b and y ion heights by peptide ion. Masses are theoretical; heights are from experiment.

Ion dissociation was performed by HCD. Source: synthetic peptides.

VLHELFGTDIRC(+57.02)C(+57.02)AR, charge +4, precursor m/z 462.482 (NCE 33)
m/z 175.119 (I 9) = y1
m/z 213.160 (I 2) = b2
m/z 240.134 (I 2) = b4²⁺
m/z 246.156 (I 2) = y2
m/z 350.219 (I 12) = b3
m/z 361.663 (I 3) = y5²⁺
m/z 406.187 (I 2) = y3
m/z 418.205 (I 100) = y6²⁺
m/z 475.718 (I 17) = y7²⁺
m/z 479.261 (I 21) = b4
m/z 526.242 (I 11) = y8²⁺
m/z 545.589 (I 5) = y13³⁺
m/z 554.753 (I 72) = y9²⁺
m/z 566.217 (I 6) = y4
m/z 592.345 (I 14) = b5
m/z 628.287 (I 24) = y10²⁺
m/z 641.351 (I 2) = b11²⁺
m/z 684.829 (I 7) = y11²⁺
m/z 739.414 (I 2) = b6
m/z 749.350 (I 15) = y12²⁺
m/z 796.435 (I 1) = b7

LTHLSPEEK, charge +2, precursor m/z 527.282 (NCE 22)
m/z 147.113 (I 3) = y1
m/z 215.139 (I 5) = b2
m/z 276.155 (I 14) = y2
m/z 352.198 (I 14) = b3
m/z 420.217 (I 100) = y7²⁺
m/z 465.282 (I 12) = b4
m/z 470.740 (I 20) = y8²⁺
m/z 502.251 (I 6) = y4
m/z 552.314 (I 6) = b5
m/z 589.283 (I 20) = y5
m/z 702.367 (I 18) = y6
m/z 778.409 (I 11) = b7
m/z 839.426 (I 9) = y7
m/z 907.452 (I 3) = b8

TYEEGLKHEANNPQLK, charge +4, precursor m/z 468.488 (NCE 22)
m/z 147.113 (I 5) = y1
m/z 243.158 (I 50) = y4²⁺
m/z 260.197 (I 5) = y2
m/z 265.118 (I 27) = b2
m/z 386.852 (I 14) = b10³⁺
m/z 424.867 (I 9) = b11³⁺
m/z 450.249 (I 14) = y12³⁺
m/z 462.881 (I 23) = b12³⁺
m/z 485.308 (I 64) = y4
m/z 493.263 (I 5) = y13³⁺
m/z 536.278 (I 100) = y14³⁺
m/z 544.256 (I 9) = b9²⁺
m/z 590.632 (I 91) = y15³⁺
m/z 599.351 (I 9) = y5
m/z 636.796 (I 18) = b11²⁺
m/z 693.818 (I 18) = b12²⁺
m/z 713.394 (I 9) = y6
m/z 739.392 (I 5) = y13²⁺

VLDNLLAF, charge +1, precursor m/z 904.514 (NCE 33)
m/z 166.086 (I 7) = y1
m/z 213.160 (I 53) = b2
m/z 237.123 (I 9) = y2
m/z 328.187 (I 29) = b3
m/z 350.207 (I 3) = y3
m/z 442.230 (I 80) = b4
m/z 555.314 (I 100) = b5
m/z 668.398 (I 13) = b6
m/z 739.435 (I 5) = b7

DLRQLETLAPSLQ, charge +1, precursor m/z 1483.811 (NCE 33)
m/z 147.076 (I 4) = y1
m/z 229.118 (I 3) = b2
m/z 260.160 (I 6) = y2
m/z 385.219 (I 21) = b3
m/z 444.245 (I 45) = y4
m/z 513.278 (I 8) = b4
m/z 515.282 (I 18) = y5
m/z 626.362 (I 7) = b5
m/z 628.366 (I 3) = y6
m/z 755.405 (I 39) = b6
m/z 856.452 (I 7) = b7
m/z 969.536 (I 15) = b8
m/z 1040.573 (I 27) = b9
m/z 1224.658 (I 7) = b11
m/z 1255.700 (I 5) = y11
m/z 1337.742 (I 18) = b12
m/z 1368.785 (I 100) = y12

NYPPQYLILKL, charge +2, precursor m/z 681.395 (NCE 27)
m/z 260.197 (I 4) = y2
m/z 278.114 (I 9) = b2
m/z 373.281 (I 2) = y3
m/z 375.166 (I 5) = b3
m/z 494.315 (I 2) = y8²⁺
m/z 542.842 (I 100) = y9²⁺
m/z 624.374 (I 1) = y10²⁺
m/z 987.624 (I 11) = y8
m/z 1084.677 (I 45) = y9

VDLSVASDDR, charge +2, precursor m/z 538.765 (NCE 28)
m/z 175.119 (I 7) = y1
m/z 215.103 (I 39) = b2
m/z 290.146 (I 19) = y2
m/z 328.187 (I 18) = b3
m/z 331.659 (I 3) = y6²⁺
m/z 405.173 (I 5) = y3
m/z 415.219 (I 15) = b4
m/z 431.717 (I 8) = y8²⁺
m/z 492.205 (I 29) = y4
m/z 514.287 (I 4) = b5
m/z 563.242 (I 100) = y5
m/z 662.310 (I 53) = y6
m/z 749.342 (I 79) = y7
m/z 862.427 (I 30) = y8
m/z 977.453 (I 18) = y9

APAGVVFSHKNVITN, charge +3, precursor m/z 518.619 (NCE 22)
m/z 133.061 (I 19) = y1
m/z 169.097 (I 21) = b2
m/z 234.108 (I 25) = y2
m/z 240.134 (I 8) = b3
m/z 396.224 (I 4) = b5
m/z 530.283 (I 2) = y9²⁺
m/z 579.817 (I 8) = y10²⁺
m/z 604.333 (I 8) = b12²⁺
m/z 629.351 (I 4) = y11²⁺
m/z 657.862 (I 29) = y12²⁺
m/z 660.875 (I 25) = b13²⁺
m/z 693.380 (I 100) = y13²⁺
m/z 711.399 (I 21) = b14²⁺
m/z 741.907 (I 19) = y14²⁺